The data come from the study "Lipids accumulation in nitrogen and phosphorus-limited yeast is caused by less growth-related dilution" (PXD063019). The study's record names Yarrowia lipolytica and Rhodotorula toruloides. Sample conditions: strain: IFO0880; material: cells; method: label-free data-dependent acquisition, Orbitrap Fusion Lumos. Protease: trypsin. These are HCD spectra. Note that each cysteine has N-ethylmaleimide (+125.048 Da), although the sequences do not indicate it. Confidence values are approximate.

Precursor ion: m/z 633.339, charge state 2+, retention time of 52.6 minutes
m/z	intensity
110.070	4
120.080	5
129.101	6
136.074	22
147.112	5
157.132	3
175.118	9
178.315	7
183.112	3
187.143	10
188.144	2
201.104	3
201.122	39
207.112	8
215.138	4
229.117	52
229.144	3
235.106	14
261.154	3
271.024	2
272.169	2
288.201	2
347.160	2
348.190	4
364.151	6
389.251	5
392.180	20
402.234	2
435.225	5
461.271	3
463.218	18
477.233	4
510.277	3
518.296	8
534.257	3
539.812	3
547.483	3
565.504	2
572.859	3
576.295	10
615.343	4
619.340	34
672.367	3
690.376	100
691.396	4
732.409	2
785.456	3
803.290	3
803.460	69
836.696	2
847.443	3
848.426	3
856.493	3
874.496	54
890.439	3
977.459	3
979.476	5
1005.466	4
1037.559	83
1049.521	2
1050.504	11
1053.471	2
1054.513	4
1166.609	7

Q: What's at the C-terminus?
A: Arginine, symbol R.

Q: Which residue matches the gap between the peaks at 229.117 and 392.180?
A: Observed 163.063, residue mass 163.063, matched to tyrosine (Y).

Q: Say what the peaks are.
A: 690.376 is y6, 1037.559 is y9, 803.460 is y7, 874.496 is y8, 229.117 is b2, 201.122 is a2, 619.340 is y5, 136.074 is immonium Y, 392.180 is b3, 463.218 is b4, 235.106 is internal YA, 187.143 is internal TL-CO, 576.295 is b5, 175.118 is y1, 207.112 is internal YA-CO, 518.296 is y4, 1166.609 is y10, 364.151 is internal EYA, 389.251 is y3, 435.225 is a4, 215.138 is internal TL, 348.190 is internal YAI, 477.233 is internal EYAI, 672.367 is y6-H2O, 785.456 is y7-H2O, 856.493 is y8-H2O, 510.277 is y9-H2O++, 402.234 is y7++, 188.144 is internal TL-CO 13C, 288.201 is y2

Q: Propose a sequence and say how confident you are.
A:
#1 VEYAIATETLR	99%

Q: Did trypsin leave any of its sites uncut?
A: Count: 0.

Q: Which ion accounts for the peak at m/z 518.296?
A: The ion y4 accounts for m/z 518.296: the last 4 residues (ETLR), charge 1+.

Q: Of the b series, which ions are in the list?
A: b2, b3, b4 and b5.